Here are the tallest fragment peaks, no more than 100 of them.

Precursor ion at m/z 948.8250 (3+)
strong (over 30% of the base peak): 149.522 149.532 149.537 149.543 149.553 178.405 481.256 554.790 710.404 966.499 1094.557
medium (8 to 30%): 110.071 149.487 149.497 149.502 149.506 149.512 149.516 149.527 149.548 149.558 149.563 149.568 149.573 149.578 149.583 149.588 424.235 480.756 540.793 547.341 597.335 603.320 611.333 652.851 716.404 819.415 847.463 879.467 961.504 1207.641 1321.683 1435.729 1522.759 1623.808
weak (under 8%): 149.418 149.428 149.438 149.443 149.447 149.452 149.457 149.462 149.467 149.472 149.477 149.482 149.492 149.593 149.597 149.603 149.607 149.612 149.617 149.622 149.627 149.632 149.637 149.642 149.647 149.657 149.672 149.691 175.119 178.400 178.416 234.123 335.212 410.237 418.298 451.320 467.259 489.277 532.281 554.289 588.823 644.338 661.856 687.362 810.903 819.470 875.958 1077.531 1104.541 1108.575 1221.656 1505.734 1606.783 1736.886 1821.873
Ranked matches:
1. [TMTpro]-LEYHNFLTSNNLQSYLNSVQR (almost certain)
Modified residues: a TMTpro tag on the N-terminus | Calculated mass: 2843.4527 Da | Precursor mass error: +0.2 ppm | Intensity explained: 39% | Bond coverage: 18 of 20 | Source protein: Nucleoporin NUP42 (NUP42, O15504) | Residues: 160-180 | Species: Homo sapiens | Observed mass: 2843.453 Da | Residues whose order the peaks leave open: S18-Q20
Assignments: b5++ 481.256, b6++ 554.790, y8 966.499, b3 710.404, y9 1094.557, b4++ 424.235, b2 547.341, y13 1522.759, b8-H2O++ 652.851, y14 1623.808, b7++ 611.333, y10 1207.641, y7 879.467, y5 603.320, H immonium 110.071, b11++ 819.415, b4 847.463, y11 1321.683, y12 1435.729, y6 716.404, b5 961.504, y1 175.119, b12++ 875.958, y4 489.277, b1 418.298, b6 1108.575, y15 1736.886, y9-NH3 1077.531, y14-NH3 1606.783, b11-NH3++ 810.903, b7 1221.656, y13-NH3 1505.734, b8++ 661.856, a4 819.470

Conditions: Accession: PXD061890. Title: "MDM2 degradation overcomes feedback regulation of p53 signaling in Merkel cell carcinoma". Sample from Homo sapiens. Protein cleavage by trypsin. Setup: Orbitrap Fusion Lumos, HCD.